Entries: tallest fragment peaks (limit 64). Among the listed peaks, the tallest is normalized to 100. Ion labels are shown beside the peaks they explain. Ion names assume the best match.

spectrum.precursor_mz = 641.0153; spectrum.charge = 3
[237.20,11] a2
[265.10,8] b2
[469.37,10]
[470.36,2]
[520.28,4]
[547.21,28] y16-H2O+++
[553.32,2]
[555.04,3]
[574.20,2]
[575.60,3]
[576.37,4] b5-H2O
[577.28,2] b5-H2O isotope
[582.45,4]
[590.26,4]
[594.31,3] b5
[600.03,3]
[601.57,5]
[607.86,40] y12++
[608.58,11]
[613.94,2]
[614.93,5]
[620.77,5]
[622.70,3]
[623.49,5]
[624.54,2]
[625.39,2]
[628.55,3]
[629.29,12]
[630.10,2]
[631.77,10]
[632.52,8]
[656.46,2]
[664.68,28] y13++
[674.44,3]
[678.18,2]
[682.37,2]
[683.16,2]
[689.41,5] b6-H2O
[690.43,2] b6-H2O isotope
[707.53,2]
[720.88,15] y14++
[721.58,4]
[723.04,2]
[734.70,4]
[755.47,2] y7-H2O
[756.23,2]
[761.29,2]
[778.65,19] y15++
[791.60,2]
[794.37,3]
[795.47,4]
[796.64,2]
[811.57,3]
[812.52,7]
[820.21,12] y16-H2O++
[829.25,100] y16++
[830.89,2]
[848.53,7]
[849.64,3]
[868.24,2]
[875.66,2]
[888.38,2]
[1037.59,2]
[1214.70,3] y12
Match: TYTDLIPGTADAVNTLKK
Certainty: good, 90%
Modifications: none
Molecular formula: C85H141N21O29
Theoretical neutral mass: 1920.0204 Da
Error: +1.9 ppm
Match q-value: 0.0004
Observed mass: 1920.024 Da
Order not fixed by the main ion series: T1-Y2, P7-K18

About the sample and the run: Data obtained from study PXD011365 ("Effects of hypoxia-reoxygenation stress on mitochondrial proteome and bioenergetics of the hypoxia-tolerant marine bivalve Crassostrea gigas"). Sample origin: Magallana gigas. Experimental condition: material: gill mitochondria. The sample was digested using trypsin. Fragmentation | CID. MS2 resolution: low (0.5 m/z tolerance).